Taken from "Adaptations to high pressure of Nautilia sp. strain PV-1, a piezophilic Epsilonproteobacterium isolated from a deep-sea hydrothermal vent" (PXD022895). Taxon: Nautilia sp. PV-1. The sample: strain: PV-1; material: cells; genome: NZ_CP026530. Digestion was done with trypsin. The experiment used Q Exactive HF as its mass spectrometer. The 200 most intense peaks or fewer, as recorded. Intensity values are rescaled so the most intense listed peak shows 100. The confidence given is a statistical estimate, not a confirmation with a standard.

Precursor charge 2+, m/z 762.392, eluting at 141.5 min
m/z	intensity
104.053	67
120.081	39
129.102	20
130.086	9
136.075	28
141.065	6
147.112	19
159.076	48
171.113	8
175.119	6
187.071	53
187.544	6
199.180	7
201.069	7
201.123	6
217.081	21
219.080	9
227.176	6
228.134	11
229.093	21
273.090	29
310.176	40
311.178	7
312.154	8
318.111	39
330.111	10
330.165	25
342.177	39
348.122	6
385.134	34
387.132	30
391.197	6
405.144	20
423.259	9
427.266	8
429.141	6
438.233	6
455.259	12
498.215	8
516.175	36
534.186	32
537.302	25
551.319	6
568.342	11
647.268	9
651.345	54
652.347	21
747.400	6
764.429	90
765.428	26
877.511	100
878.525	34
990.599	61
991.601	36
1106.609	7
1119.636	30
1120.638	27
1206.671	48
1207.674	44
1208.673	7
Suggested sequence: DAMSEIILNNLYK
Probability correct: 99%
Mods: none
Calculated mass: 1522.7701 Da
Bond coverage: 11 of 12
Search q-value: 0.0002
Precursor neutral mass: 1522.769 Da
Stretches of unproven order: D1-A2
Labelled peaks:
y7	877.511
y6	764.429
imm. M	104.053
y8	990.599
y5	651.345
b2	187.071
y10	1206.671
a2	159.076
y10 M+1	1207.674
y2	310.176
b3	318.111
internal-LNN	342.177
y8 M+1	991.601
b5-H2O	516.175
b5	534.186
b4-H2O	387.132
y9	1119.636
imm. Y	136.075
y9 M+1	1120.638
y6 M+1	765.428
y4	537.302
internal-SEI	330.165
internal-NN	229.093
internal-SE	217.081
y5 M+1	652.347
b4	405.144
y1-H2O	129.102
y1	147.112
internal-ILNN	455.259
internal-LN	228.134
internal-MSE-H2O	330.111
b6	647.268
y1-NH3	130.086
y3	423.259
internal-MS	219.080
internal-SEI-H2O	312.154
internal-II-CO	199.180
y2 M+1	311.178
y10 M+2	1208.673
internal-MS-H2O	201.069
y9-H2O^2+	551.319
internal-II	227.176
internal-MSE	348.122
y6-NH3	747.400
internal-NLY	391.197